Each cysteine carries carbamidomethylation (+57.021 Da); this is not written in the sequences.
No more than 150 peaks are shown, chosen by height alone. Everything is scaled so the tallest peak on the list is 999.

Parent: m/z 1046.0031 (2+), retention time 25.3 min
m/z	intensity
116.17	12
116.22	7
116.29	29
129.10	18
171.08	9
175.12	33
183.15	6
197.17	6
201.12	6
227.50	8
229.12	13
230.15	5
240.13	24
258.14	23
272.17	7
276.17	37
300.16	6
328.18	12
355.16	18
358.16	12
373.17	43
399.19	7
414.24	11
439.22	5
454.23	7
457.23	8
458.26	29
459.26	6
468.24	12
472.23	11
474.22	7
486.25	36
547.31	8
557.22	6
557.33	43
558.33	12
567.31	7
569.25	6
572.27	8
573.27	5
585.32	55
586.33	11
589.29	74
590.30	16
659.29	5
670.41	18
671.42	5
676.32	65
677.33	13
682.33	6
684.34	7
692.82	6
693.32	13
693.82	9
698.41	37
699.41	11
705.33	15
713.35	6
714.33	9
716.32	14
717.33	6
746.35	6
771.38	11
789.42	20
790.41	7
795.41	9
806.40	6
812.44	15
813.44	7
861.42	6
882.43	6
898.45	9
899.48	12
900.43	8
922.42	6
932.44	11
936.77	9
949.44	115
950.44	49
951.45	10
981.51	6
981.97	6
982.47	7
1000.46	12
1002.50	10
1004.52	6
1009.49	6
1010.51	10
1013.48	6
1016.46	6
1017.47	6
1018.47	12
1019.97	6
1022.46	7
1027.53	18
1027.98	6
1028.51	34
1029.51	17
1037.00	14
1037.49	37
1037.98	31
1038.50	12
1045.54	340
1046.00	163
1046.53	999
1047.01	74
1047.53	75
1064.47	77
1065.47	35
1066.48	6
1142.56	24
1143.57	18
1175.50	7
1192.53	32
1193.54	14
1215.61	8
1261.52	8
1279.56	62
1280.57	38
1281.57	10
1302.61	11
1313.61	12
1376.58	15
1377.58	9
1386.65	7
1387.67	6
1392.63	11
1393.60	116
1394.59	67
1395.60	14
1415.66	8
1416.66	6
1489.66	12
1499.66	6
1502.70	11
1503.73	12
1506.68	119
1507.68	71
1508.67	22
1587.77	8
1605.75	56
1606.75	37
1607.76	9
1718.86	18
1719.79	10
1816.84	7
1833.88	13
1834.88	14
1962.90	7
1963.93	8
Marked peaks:
ion	m/z
p++	1046.00
y13	1506.68
y12	1393.60
y8	949.44
y9	1064.47
y5	589.29
y13 M+1	1507.68
y12 M+1	1394.59
y6	676.32
y11	1279.56
y14	1605.75
b5	585.32
y8 M+1	950.44
a5	557.33
b3	373.17
y11 M+1	1280.57
y14 M+1	1606.75
p-NH3++	1037.49
b6	698.41
y2	276.17
b4	486.25
y9 M+1	1065.47
y1	175.12
y10	1192.53
a4	458.26
b10	1142.56
b2-H2O	240.13
b2	258.14
y7	789.42
y15	1718.86
b3-H2O	355.16
b9	1027.53
a6	670.41
b10 M+1	1143.57
y5 M+1	590.30
y12-NH3	1376.58
b7	812.44
y10 M+1	1193.54
y16 M+1	1834.88
y12 M+2	1395.60
p-H2O++	1037.00
y16	1833.88
y6 M+1	677.33
int. EDI	358.16
a5 M+1	558.33
b8	899.48
b4-H2O	468.24
int. DIV	328.18
y13-NH3	1489.66
b5 M+1	586.33
b13	1502.70
b11	1302.61
int. VLNS	414.24
y11 M+2	1281.57
b9-NH3	1010.51
y8 M+2	951.45
b7-NH3	795.41
y12-NH3 M+1	1377.58
y14 M+2	1607.76
int. EDIV	457.23
y5-NH3	572.27
y10-NH3	1175.50
b5-H2O	567.31
b7 M+1	813.44
y4-H2O	474.22
y16-NH3	1816.84
y17	1962.90
a4 M+1	459.26
int. IS	201.12
y5-NH3 M+1	573.27
a2	230.15
a6 M+1	671.42
y6-NH3	659.29
Best hit: KEDIVLNSQN(+0.98)CISPSETR
Conf.: confident
Not ruled out: none found
Mods: deamidation on N10 | Elemental formula: C85H143N25O34S | Theoretical neutral mass: 2089.9950 Da | Precursor mass error: -1.6 ppm | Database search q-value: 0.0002 | Source protein: Uridylate-specific endoribonuclease (ENDOU, A6QLQ8) | Protein's organism: Bos taurus | Precursor neutral mass: 2089.992 Da | Residues whose order the peaks leave open: P14-E16

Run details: This sample is of Bos taurus origin. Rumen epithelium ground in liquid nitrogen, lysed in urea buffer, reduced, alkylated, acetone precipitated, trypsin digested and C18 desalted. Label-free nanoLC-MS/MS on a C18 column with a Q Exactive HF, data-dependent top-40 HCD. Experimental condition: strain: Holstein; material: rumen epithelium. Peptides were generated by digestion with trypsin. Mass spectrometer Q Exactive HF, fragmentation HCD.